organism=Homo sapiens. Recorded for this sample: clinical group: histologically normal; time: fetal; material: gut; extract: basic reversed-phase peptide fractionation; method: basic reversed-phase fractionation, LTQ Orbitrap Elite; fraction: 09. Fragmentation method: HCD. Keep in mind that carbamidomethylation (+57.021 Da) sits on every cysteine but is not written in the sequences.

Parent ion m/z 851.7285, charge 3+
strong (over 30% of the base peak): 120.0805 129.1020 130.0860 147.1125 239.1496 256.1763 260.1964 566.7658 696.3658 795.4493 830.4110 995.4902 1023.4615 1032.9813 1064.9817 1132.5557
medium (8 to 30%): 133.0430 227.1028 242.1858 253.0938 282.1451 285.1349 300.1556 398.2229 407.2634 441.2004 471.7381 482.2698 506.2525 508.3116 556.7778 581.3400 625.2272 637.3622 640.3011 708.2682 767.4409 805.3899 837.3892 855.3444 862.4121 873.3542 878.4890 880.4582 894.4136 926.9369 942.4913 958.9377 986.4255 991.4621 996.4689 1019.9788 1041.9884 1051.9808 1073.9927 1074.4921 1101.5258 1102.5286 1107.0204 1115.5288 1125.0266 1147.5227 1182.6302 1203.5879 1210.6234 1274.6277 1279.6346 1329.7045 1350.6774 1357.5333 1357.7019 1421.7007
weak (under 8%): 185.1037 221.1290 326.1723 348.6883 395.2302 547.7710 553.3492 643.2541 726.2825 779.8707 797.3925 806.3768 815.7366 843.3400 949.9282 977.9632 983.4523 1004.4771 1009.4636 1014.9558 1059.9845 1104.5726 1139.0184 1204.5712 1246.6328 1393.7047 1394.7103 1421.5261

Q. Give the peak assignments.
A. {"b2-NH3++": 120.0805, "y1-H2O": 129.1020, "y1-NH3": 130.0860, "C(cam) immonium": 133.0430, "y1": 147.1125, "internal-PE": 227.1028, "b2-NH3": 239.1496, "y2-H2O": 242.1858, "internal-HD": 253.0938, "b2": 256.1763, "y2": 260.1964, "internal-FH": 285.1349, "internal-PEV": 326.1723, "b6++": 348.6883, "b7++": 398.2229, "y3": 407.2634, "internal-PEVD": 441.2004, "b8++": 471.7381, "b4": 482.2698, "y4": 508.3116, "a5": 553.3492, "y9++": 566.7658, "b5": 581.3400, "y5": 637.3622, "y10++": 640.3011, "b6": 696.3658, "b13++": 779.8707}

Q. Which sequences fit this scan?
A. VRPEVDVM[+15.9949]CTAFHDNEETFLK, confident, 99%

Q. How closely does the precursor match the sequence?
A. Compared with the calculated m/z (851.7298), the error amounts to -1.5 ppm.

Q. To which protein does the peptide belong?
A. Albumin (ALB, P02768), residues 140 to 160.